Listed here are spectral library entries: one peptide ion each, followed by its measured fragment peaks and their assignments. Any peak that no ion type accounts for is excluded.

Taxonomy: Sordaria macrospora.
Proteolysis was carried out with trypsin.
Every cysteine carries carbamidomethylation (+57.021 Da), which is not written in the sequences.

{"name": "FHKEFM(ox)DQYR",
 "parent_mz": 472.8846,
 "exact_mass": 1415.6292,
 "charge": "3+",
 "peaks": {"110.071": [39, "immonium H"], "120.081": [100, "immonium F"], "136.075": [7, "immonium Y"], "158.092": [6, "y1-NH3"], "175.119": [20, "y1"], "285.134": [33, "b2"], "321.156": [5, "y2-NH3"], "338.182": [22, "y2"], "423.860": [26, "y9+++"], "449.214": [16, "y3-NH3"], "466.243": [34, "y3"], "542.269": [5, "b4"], "558.243": [3, "y8-NH3++"], "566.755": [17, "y8++"], "581.268": [47, "y4"], "603.287": [20, "y9-CH4SO++"], "635.287": [14, "y9++"], "664.305": [10, "y5-CH4SO"], "728.306": [3, "y5"], "772.380": [16, "b6-CH4SO"], "811.373": [13, "y6-CH4SO"], "875.366": [8, "y6"], "940.416": [19, "y7-CH4SO"], "1004.419": [12, "y7"], "1205.567": [57, "y9-CH4SO"], "1251.557": [7, "y9-H2O"]}}
Reliability: 99%

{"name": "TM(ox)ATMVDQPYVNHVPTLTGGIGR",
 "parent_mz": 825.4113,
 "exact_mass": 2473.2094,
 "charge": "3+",
 "peaks": {"185.091": [2, "b2-CH4SO"], "205.100": [9, "internal TM-CO"], "233.096": [8, "internal TM"], "244.092": [1, "internal DQ"], "249.090": [10, "b2"], "252.108": [2, "internal NH"], "256.129": [2, "b3-CH4SO"], "261.123": [2, "internal PY"], "302.116": [3, "b3-H2O"], "304.130": [3, "internal ATM"], "320.127": [6, "b3"], "351.176": [2, "internal VNH"], "403.161": [2, "b4-H2O"], "421.171": [2, "b4"], "459.266": [2, "y5"], "534.205": [3, "b5-H2O"], "560.311": [3, "y6"], "611.291": [4, "internal PYVNH"], "633.267": [1, "b6-H2O"], "651.279": [1, "b6"], "710.362": [6, "internal PYVNHV"], "774.441": [2, "y8"], "845.948": [4, "y16-H2O++"], "853.476": [2, "y9-H2O"], "871.499": [100, "y9"], "961.994": [3, "y18++"], "970.572": [13, "y10"], "1107.634": [9, "y11"], "1122.066": [1, "b21++"], "1221.664": [15, "y12"], "1320.719": [3, "y13"], "1580.851": [29, "y15"], "1691.880": [19, "y16-NH3"], "1823.927": [9, "y17"], "2054.021": [5, "y19"], "2225.117": [3, "b21-H2O"]}}
Reliability: 98%

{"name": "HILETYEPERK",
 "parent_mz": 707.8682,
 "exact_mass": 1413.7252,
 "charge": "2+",
 "peaks": {"110.071": [38, "immonium H"], "129.102": [8, "y1-H2O"], "136.076": [1, "immonium Y"], "147.113": [3, "y1"], "223.155": [83, "a2"], "251.150": [56, "b2"], "303.214": [4, "y2"], "346.222": [16, "b3-H2O"], "364.235": [6, "b3"], "493.278": [8, "b4"], "529.306": [16, "y4"], "658.352": [7, "y5"], "698.863": [2, "parent-H2O++"], "821.413": [9, "y6"], "886.425": [4, "b7"], "922.460": [21, "y7"], "1051.502": [20, "y8"], "1146.560": [2, "y9-H2O"], "1164.587": [100, "y9"], "1277.669": [13, "y10"]}}
Reliability: 99%

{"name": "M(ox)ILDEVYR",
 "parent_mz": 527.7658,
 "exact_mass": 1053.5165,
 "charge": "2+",
 "peaks": {"86.097": [27, "immonium L/I"], "102.055": [3, "immonium E"], "136.076": [4, "immonium Y"], "158.092": [2, "y1-NH3"], "175.119": [13, "y1"], "197.129": [4, "b2-CH4SO"], "201.123": [2, "internal LD-CO"], "229.118": [2, "internal LD"], "233.131": [100, "a2"], "245.075": [2, "internal DE"], "261.126": [23, "b2"], "310.211": [5, "b3-CH4SO"], "321.155": [6, "y2-NH3"], "338.183": [9, "y2"], "358.160": [3, "internal LDE"], "374.210": [9, "b3"], "437.251": [12, "y3"], "495.766": [9, "parent-CH4SO++"], "548.282": [1, "y4-H2O"], "566.293": [29, "y4"], "681.319": [56, "y5"], "794.404": [91, "y6"], "907.488": [8, "y7"]}}
Reliability: 99%

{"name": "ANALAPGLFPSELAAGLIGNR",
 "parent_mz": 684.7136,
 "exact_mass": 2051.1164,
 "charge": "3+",
 "peaks": {"155.082": [14, "internal PG"], "158.092": [5, "a2"], "167.082": [4, "internal PS-H2O"], "175.118": [8, "y1"], "185.092": [4, "internal PS"], "185.128": [5, "internal AL"], "186.087": [25, "b2"], "256.165": [4, "internal ALA"], "257.124": [52, "b3"], "268.165": [32, "internal PGL"], "296.124": [6, "internal PSE-H2O"], "299.171": [5, "internal NAL"], "314.134": [8, "internal PSE"], "342.213": [7, "a4"], "346.183": [31, "y3"], "353.184": [10, "b4-NH3"], "370.209": [19, "b4"], "413.252": [9, "a5"], "415.235": [15, "internal PGLF"], "424.220": [10, "b5-NH3"], "427.217": [5, "internal PSEL"], "441.245": [20, "b5"], "459.267": [35, "y4"], "498.255": [7, "internal PSELA"], "572.350": [15, "y5"], "629.372": [88, "y6"], "691.372": [3, "b8-NH3"], "700.409": [65, "y7"], "708.401": [4, "b8"], "771.447": [58, "y8"], "855.468": [10, "b9"], "884.532": [25, "y9"], "1013.566": [5, "y10"], "1100.593": [13, "y11"], "1168.587": [4, "b12"], "1179.643": [6, "y12-H2O"], "1197.661": [100, "y12"], "1344.714": [16, "y13"]}}
Reliability: 99%

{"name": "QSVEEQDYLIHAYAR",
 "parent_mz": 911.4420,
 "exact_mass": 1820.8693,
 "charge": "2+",
 "peaks": {"175.119": [13, "y1"], "198.087": [14, "b2-H2O"], "216.098": [18, "b2"], "229.118": [8, "internal VE"], "241.081": [5, "internal EE-H2O"], "246.155": [11, "y2"], "258.109": [2, "internal EQ"], "259.092": [11, "internal EE"], "297.155": [17, "b3-H2O"], "298.139": [12, "b3-NH3"], "315.166": [14, "b3"], "358.163": [2, "internal VEE"], "373.137": [2, "internal EQD"], "409.219": [24, "y3"], "426.198": [11, "b4-H2O"], "427.183": [12, "b4-NH3"], "444.208": [5, "b4"], "480.256": [42, "y4"], "555.241": [8, "b5-H2O"], "556.223": [7, "b5-NH3"], "573.252": [3, "b5"], "600.288": [2, "y5-NH3"], "617.315": [100, "y5"], "730.400": [48, "y6"], "798.326": [10, "b7-H2O"], "799.308": [15, "b7-NH3"], "843.483": [38, "y7"], "961.385": [3, "b8-H2O"], "962.373": [8, "b8-NH3"], "1006.546": [66, "y8"], "1074.469": [5, "b9-H2O"], "1121.574": [58, "y9"], "1187.557": [3, "b10-H2O"], "1231.613": [3, "y10-H2O"], "1232.604": [9, "y10-NH3"], "1249.632": [55, "y10"], "1360.652": [5, "y11-H2O"], "1378.670": [50, "y11"], "1507.715": [53, "y12"], "1606.782": [16, "y13"]}}
Reliability: 99%